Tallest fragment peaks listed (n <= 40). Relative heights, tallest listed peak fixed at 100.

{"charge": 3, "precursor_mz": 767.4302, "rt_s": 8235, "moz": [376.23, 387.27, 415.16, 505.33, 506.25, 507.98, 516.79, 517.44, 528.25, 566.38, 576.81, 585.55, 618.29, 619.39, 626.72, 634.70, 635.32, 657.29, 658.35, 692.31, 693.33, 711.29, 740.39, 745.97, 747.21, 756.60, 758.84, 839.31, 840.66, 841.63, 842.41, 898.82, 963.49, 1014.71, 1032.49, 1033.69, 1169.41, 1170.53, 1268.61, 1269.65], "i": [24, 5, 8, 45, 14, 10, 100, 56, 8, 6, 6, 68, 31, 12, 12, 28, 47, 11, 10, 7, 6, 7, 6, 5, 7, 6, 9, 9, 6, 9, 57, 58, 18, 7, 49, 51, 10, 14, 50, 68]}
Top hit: (+229.16)-YWLFSNEVPGLFIEK(+229.16) 99%
PTMs: a TMT 6/10/11-plex tag on the N-terminus and a TMT 6/10/11-plex tag on K15; Error: +1.3 ppm; Matched intensity: 64%; Bonds covered: 7 of 14; Protein: Tyrosine-protein kinase BAZ1B (Baz1b, Q9Z277); Protein's organism: Mus musculus; Measured neutral mass: 2299.269 Da; Residues the ladder does not order: Y1-L3, S5-E7, P9-F12
What each peak is:
y1 376.23
y2 505.33
y3 618.29
y7 1032.49
y7²⁺ 516.79
y8²⁺ 566.38
b3 692.31
b4 839.31
b7 1169.41
b7²⁺ 585.55
b8 1268.61
b8²⁺ 635.32
b12²⁺ 842.41
b13²⁺ 898.82
b14²⁺ 963.49
y7-H2O²⁺ 507.98
y2+i 506.25
y3+i 619.39

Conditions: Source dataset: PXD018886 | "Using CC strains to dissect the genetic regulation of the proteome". The sample analysed here came from Mus musculus. Recorded for this sample: material: liver; strain: Collaborative Cross inbred strains (mixed); mixed: 10 Collaborative Cross mice of both sexes plus pooled reference channel. The protein sample was treated with trypsin for digestion. The spectra come from Orbitrap Fusion Lumos, and fragmentation was by CID. Expect fragment mass errors of up to 0.5 m/z.